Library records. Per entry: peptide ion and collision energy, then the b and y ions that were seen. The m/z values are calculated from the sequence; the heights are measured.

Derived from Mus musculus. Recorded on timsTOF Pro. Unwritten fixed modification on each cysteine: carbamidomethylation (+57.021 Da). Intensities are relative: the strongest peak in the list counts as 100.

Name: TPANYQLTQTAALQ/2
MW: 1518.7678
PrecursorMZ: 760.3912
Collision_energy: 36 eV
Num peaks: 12
331.198 38 y3
384.188 36 b4
402.235 47 y4
503.282 44 y5
547.251 68 b5
631.341 18 y6
675.310 83 b6
732.389 51 y7
788.394 34 b7
889.441 35 b8
973.531 7 y9
1017.500 100 b9

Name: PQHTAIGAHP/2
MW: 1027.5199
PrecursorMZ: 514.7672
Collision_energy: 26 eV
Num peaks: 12
363.178 64 b3
381.188 74 y4
464.225 82 b4
494.272 41 y5
535.262 50 b5
648.346 52 b6
666.357 47 y7
705.368 53 b7
776.405 42 b8
803.416 100 y8
913.464 9 b9
931.474 56 y9

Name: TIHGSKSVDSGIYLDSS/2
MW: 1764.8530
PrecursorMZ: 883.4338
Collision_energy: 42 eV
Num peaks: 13
308.109 51 y3
352.198 52 b3
421.193 65 y4
584.256 84 y5
624.346 29 b6
697.340 33 y6
754.362 56 y7
810.447 82 b8
841.394 55 y8
925.474 61 b9
956.421 100 y9
1012.506 40 b10
1069.527 10 b11

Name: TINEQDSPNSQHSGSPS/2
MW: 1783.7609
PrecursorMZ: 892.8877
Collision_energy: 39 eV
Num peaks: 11
329.182 49 b3
458.225 63 b4
571.247 100 y6
586.283 32 b5
701.310 10 b6
786.338 74 y8
788.342 61 b7
885.395 39 b8
997.433 50 y10
1084.465 60 y11
1086.470 52 b10

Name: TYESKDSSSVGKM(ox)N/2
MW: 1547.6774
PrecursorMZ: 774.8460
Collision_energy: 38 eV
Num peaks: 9
394.161 100 b3
408.191 66 y3
465.213 52 y4
564.281 31 y5
609.288 56 b5
651.313 79 y6
724.315 35 b6
738.345 54 y7
940.404 41 y9

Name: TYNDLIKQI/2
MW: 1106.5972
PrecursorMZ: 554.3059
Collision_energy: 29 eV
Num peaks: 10
388.255 100 y3
494.188 55 b4
501.340 54 y4
607.272 51 b5
614.424 45 y5
720.356 11 b6
729.451 61 y6
843.493 65 y7
976.510 58 b8
1006.557 43 y8

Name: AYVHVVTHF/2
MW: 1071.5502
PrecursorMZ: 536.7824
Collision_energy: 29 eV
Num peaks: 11
303.145 64 y2
334.176 7 b3
404.193 100 y3
471.235 54 b4
503.261 56 y4
570.303 38 b5
602.330 58 y5
669.372 31 b6
739.389 59 y6
770.420 50 b7
838.457 71 y7

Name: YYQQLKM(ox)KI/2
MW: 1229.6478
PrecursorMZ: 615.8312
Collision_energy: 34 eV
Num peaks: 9
327.134 66 b2
455.193 32 b3
535.327 29 y4
583.251 22 b4
648.411 100 y5
696.335 47 b5
776.470 24 y6
904.528 48 y7
971.466 47 b7

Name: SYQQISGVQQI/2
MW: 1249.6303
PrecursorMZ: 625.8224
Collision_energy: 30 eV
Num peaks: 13
379.161 93 b3
388.219 43 y3
507.220 56 b4
544.309 100 y5
620.304 40 b5
631.341 44 y6
707.336 31 b6
744.425 20 y7
764.357 58 b7
863.426 63 b8
872.484 18 y8
991.484 37 b9
1000.542 31 y9

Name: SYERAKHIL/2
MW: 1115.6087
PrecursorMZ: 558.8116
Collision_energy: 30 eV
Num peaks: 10
380.145 48 b3
382.245 18 y3
536.246 44 b4
607.283 48 b5
735.378 100 b6
737.478 37 y6
866.521 28 y7
872.437 56 b7
985.521 62 b8
1029.584 26 y8

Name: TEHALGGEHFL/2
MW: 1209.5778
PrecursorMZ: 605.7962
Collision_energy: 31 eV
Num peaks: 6
368.156 100 b3
416.229 56 y3
659.315 66 y6
843.436 60 y8
932.422 45 b9
980.495 42 y9

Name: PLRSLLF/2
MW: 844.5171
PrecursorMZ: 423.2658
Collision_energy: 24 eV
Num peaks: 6
367.245 37 b3
454.277 21 b4
567.361 100 b5
635.388 20 y5
680.445 75 b6
748.472 44 y6

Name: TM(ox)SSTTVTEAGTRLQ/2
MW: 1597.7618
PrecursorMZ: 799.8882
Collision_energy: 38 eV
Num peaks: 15
336.122 53 b3
416.262 100 y3
423.154 45 b4
517.309 44 y4
524.202 43 b5
574.331 81 y5
625.250 36 b6
645.368 39 y6
724.318 50 b7
774.410 8 y7
825.366 24 b8
875.458 95 y8
954.408 28 b9
974.527 41 y9
1075.574 35 y10